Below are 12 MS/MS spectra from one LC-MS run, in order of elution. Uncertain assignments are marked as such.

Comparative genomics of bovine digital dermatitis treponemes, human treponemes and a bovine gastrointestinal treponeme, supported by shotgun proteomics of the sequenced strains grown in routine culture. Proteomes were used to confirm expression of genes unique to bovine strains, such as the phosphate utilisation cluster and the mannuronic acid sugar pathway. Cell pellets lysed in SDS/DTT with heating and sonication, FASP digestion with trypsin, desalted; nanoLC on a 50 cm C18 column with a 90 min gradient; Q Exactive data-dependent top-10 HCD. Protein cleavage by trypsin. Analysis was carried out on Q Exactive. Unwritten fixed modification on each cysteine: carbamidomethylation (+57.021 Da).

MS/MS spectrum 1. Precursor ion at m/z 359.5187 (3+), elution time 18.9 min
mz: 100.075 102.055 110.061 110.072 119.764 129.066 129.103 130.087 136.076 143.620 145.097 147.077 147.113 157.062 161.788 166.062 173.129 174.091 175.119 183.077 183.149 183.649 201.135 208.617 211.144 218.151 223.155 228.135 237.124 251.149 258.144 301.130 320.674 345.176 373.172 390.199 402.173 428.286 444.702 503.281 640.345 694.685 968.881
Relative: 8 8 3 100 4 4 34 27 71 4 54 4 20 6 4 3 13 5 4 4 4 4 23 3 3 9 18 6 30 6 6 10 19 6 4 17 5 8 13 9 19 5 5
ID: TATYHINEK (prob. 99%)
Mods: none; Order not shown by the fragments: T1-Y4, N7-E8
Matched peaks: y1 at 147.113 | y3 at 390.199 | y4 at 503.281 | y5 at 640.345 | y5²⁺ at 320.674 | y1-H2O at 129.103 | y1-NH3 at 130.087 | y2-H2O at 258.144 | y3-NH3 at 373.172 | a2 at 145.097 | internal HI-CO at 223.155 | internal IN at 228.135 | internal HI at 251.149 | internal YH at 301.130 | imm E at 102.055 | imm H at 110.072 | imm Y at 136.076

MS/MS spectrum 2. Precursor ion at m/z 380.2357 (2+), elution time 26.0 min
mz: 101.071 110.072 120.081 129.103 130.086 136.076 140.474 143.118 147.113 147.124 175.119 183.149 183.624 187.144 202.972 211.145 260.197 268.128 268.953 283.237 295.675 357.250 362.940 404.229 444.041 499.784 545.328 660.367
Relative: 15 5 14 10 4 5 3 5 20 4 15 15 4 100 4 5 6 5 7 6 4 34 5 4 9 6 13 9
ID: TISTPIK (prob. 95%)
Mods: none; Order not shown by the fragments: T1-I2, S3-T4
Matched peaks: y1 at 147.113 | y2 at 260.197 | y3 at 357.250 | y5 at 545.328 | y1-H2O at 129.103 | y1-NH3 at 130.086 | a2 at 187.144 | internal PI-CO at 183.149 | internal PI at 211.145

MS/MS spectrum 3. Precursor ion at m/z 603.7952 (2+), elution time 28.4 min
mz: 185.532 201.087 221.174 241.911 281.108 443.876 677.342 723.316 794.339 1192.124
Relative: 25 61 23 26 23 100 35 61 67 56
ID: EAVLASETACR (prob. 90%)
Mods: only the fixed ones; Order not shown by the fragments: E1-A2, V3-L4, S6-R11
Matched peaks: y6 at 723.316 | y7 at 794.339 | b2 at 201.087

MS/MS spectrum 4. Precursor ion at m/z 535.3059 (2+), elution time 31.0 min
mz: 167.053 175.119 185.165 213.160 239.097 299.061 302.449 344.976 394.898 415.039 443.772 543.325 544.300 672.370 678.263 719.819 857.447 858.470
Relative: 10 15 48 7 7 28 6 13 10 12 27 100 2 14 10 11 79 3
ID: VLNAEPGTIR (prob. 90%)
Mods: none; Order not shown by the fragments: V1-L2, N3-A4, P6-I9
Matched peaks: y1 at 175.119 | y5 at 543.325 | y6 at 672.370 | y8 at 857.447 | b2 at 213.160 | a2 at 185.165

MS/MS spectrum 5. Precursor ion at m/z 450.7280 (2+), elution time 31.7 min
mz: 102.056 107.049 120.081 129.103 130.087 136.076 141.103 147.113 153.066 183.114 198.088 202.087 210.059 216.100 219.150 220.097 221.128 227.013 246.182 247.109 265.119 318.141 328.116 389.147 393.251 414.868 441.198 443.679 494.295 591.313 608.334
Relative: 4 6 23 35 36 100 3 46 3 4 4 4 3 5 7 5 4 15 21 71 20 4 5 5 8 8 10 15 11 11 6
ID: EYNTFVK (prob. 99%)
Mods: none; Order not shown by the fragments: E1-Y2
Matched peaks: y1 at 147.113 | y2 at 246.182 | y3 at 393.251 | y4 at 494.295 | y5 at 608.334 | y1-H2O at 129.103 | y1-NH3 at 130.087 | y5-NH3 at 591.313 | b3-H2O at 389.147 | a1 at 102.056 | a2 at 265.119 | internal NT-H2O at 198.088 | internal NT at 216.100 | imm F at 120.081 | imm Y at 136.076

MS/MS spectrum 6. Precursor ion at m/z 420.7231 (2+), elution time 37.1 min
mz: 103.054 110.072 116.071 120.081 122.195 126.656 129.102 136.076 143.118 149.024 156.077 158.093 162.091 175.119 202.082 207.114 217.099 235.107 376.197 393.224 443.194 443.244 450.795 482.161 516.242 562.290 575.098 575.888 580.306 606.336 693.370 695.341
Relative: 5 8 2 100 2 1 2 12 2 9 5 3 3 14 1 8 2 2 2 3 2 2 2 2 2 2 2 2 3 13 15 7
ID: FSGGVFAR (prob. 95%)
Mods: none; Order not shown by the fragments: G3-V5, F6-A7
Matched peaks: y1 at 175.119 | y3 at 393.224 | y6 at 606.336 | y7 at 693.370 | b2 at 235.107 | y1-NH3 at 158.093 | y3-NH3 at 376.197 | b2-H2O at 217.099 | a2 at 207.114 | internal SGG at 202.082 | imm F at 120.081

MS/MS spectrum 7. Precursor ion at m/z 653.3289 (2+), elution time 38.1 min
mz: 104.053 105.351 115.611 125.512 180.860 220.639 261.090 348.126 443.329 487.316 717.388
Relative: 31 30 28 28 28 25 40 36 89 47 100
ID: MESLQTEALQR (prob. 90%)
Mods: none; Order not shown by the fragments: M1-E2, L4-Q5, T6-R11
Matched peaks: y6 at 717.388 | b2 at 261.090 | b3 at 348.126 | imm M at 104.053

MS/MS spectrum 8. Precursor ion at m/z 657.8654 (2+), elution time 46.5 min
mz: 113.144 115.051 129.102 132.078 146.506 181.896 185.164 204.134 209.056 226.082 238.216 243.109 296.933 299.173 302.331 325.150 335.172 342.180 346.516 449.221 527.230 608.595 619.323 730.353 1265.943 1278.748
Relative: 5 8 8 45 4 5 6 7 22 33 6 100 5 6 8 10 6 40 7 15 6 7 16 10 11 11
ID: NQVIIQGINMGK (prob. 99%)
Mods: none; Order not shown by the fragments: N1-Q2, I4-Q6, G7-I8, G11-K12
Matched peaks: y2 at 204.134 | y3 at 335.172 | y4 at 449.221 | y6 at 619.323 | b2 at 243.109 | b3 at 342.180 | y1-H2O at 129.102 | y7-NH3 at 730.353 | b2-NH3 at 226.082 | b3-NH3 at 325.150 | internal IQG at 299.173

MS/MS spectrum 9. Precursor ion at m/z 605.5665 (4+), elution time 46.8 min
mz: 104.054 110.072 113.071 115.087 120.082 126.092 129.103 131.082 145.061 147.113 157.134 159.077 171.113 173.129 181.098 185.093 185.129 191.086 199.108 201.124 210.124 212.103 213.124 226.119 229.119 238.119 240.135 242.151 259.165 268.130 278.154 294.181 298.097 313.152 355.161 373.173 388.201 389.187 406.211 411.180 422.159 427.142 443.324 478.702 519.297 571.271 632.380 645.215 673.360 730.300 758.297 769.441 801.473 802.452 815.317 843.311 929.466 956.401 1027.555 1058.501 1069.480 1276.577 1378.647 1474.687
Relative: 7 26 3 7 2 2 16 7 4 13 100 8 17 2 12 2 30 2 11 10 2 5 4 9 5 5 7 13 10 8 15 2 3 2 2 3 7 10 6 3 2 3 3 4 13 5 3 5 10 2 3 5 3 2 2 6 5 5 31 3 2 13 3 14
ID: GSLDLPQSPNVFHPEKPSAVGSR (prob. 60%)
Matched peaks: y7 at 673.360 | y10 at 1027.555 | b2 at 145.061 | b4 at 373.173 | b3-H2O at 240.135 | b4-H2O at 355.161 | imm H at 110.072 | imm F at 120.082
Another precursor seems to contribute: AIGTPTSMECHIIQMK, charge 3, m/z 606.30; its peaks: y1 at 147.113 | b2 at 185.129 | b3 at 242.151 | y2 at 278.154 | y3 at 406.211 | y4 at 519.297 | y5 at 632.380 | y6 at 769.441 | y7 at 929.466 | y12 at 1474.687

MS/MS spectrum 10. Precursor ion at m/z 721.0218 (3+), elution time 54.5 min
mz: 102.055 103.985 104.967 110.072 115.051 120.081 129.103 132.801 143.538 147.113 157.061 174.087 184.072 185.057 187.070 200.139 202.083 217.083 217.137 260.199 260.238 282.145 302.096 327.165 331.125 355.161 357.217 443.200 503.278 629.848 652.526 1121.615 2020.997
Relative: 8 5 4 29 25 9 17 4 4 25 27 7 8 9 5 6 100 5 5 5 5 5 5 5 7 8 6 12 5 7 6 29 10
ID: SNLGEDADTHGITIFSENLK (prob. 90%)
Mods: none; Order not shown by the fragments: S1-N2, L3-T9, G11-S16, E17-N18
Matched peaks: y1 at 147.113 | y2 at 260.199 | y4 at 503.278 | y10 at 1121.615 | y11²⁺ at 629.848 | b2 at 202.083 | y1-H2O at 129.103 | y3-NH3 at 357.217 | b2-H2O at 184.072 | b2-NH3 at 185.057 | b4-NH3 at 355.161 | a2 at 174.087 | internal GE at 187.070 | internal DT at 217.083 | internal SEN at 331.125 | imm E at 102.055 | imm H at 110.072 | imm F at 120.081

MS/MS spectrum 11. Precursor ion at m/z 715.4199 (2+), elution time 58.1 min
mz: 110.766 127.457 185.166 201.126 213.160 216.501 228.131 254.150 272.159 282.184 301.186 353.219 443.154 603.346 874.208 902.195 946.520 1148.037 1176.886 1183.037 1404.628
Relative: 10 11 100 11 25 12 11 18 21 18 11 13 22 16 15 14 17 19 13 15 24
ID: VLSAIETINQITK (prob. 90%)
Mods: none; Order not shown by the fragments: V1-L2, S3-I5, E6-I8, N9-K13
Matched peaks: y5 at 603.346 | y8 at 946.520 | b2 at 213.160 | b3-H2O at 282.184 | b4-H2O at 353.219 | a2 at 185.166 | internal LSA-H2O at 254.150 | internal LSA at 272.159

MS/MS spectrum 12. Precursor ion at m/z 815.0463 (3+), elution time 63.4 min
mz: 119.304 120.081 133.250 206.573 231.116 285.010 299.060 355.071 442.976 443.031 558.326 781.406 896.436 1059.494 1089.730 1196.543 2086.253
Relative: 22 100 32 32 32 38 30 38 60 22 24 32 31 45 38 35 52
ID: AGLESFTESPDLHYDLACVYR (prob. 60%)
Matched peaks: y6 at 781.406 | y7 at 896.436 | y8 at 1059.494 | y9 at 1196.543 | imm F at 120.081